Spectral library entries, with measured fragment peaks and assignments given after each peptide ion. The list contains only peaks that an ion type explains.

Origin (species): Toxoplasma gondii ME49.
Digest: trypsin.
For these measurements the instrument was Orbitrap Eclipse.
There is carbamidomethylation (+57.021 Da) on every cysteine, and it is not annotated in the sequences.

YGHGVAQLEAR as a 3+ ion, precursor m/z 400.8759
[86.096,478] "immonium L/I"
[101.071,171] "immonium Q"
[102.055,117] "immonium E"
[110.071,273] "immonium H"
[112.086,56] "immonium R-NH3"
[136.075,469] "immonium Y"
[158.092,216] "y1-NH3"
[175.119,680] "y1"
[195.087,244] "GH internal"
[200.103,90] "AQ internal"
[215.140,77] "LE-CO internal"
[229.129,185] "y2-NH3"
[243.133,90] "LE internal"
[244.645,58] "y4++"
[246.156,999] "y2"
[252.109,128] "GHG internal"
[294.159,76] "HGV internal"
[299.670,57] "y5-H2O++"
[351.180,92] "GHGV internal"
[357.189,212] "y3-H2O"
[358.154,132] "b3"
[365.193,81] "HGVA internal"
[375.200,793] "y3"
[387.178,76] "a4"
[415.173,315] "b4"
[486.247,263] "a5"
[488.285,863] "y4"
[514.243,391] "b5"
[557.284,154] "a6"
[567.272,101] "b6-H2O"
[585.278,299] "b6"
[599.316,563] "y5-NH3"
[616.347,184] "y5"
[687.373,78] "y6"
[696.307,59] "b7-NH3"
[713.336,191] "b7"
Confidence: 0.99